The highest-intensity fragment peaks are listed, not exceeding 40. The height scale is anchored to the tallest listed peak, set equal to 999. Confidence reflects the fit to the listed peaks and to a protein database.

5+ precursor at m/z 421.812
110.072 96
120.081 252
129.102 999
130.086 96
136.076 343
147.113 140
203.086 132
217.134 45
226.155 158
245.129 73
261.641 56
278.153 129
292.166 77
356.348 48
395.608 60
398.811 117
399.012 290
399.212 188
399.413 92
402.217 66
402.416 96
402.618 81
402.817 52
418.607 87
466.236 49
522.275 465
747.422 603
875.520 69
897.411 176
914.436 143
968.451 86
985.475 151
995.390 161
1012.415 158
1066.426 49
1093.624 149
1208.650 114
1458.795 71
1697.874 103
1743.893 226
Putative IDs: {"KYS[Phospho]TSHLDAFKPKPFMK": "45%", "KYSTS[Phospho]HLDAFKPKPFMK": "35%", "KYST[Phospho]SHLDAFKPKPFMK": "15%"}
The doubt is over which residue is modified.
Protein: Uncharacterized protein (A0A913XAP5)
Protein positions: 870-886
Precursor neutral mass: 2104.024 Da
Peak annotations, taking the likeliest candidate:
| m/z | ion |
|---|---|
| 110.07 | Imm-H |
| 120.08 | Imm-F |
| 129.10 | y1-H2O+ |
| 130.09 | y1-NH3+ |
| 136.08 | Imm-Y |
| 147.11 | y1+ |
| 217.13 | int. PF-CO |
| 226.16 | int. KP |
| 245.13 | int. PF |
| 261.64 | y4++ |
| 278.15 | y2+ |
| 292.17 | b2+ |
| 402.22 | precursor-H3PO4^5 |
| 402.42 | precursor-H3PO4^5 13C |
| 402.62 | precursor-H3PO4^5 13C2 |
| 402.82 | precursor-H3PO4^5 13C3 |
| 522.28 | y4+ |
| 747.42 | y6+ |
| 875.52 | y7+ |
| 985.48 | b9-H3PO4+ |
| 995.39 | b8-NH3+ |
| 1012.42 | b8+ |
| 1066.43 | b9-NH3+ |
| 1093.62 | y9+ |
| 1208.65 | y10+ |
| 1458.80 | y12+ |

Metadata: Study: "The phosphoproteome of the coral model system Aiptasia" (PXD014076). Taxon: Exaiptasia diaphana. Urea lysis, FASP trypsin/Lys-C digestion, high pH reversed-phase fractionation, TiO2 phosphopeptide enrichment, nanoLC on C18 with Q Exactive HF (DDA) or Orbitrap Fusion Lumos (DIA). Experimental condition: material: whole anemones; extract: TiO2 phosphopeptide enrichment after high pH fractionation. Digestion of the proteins employed trypsin. Fragment peaks have been charge-reduced to 1+ wherever their charge could be determined.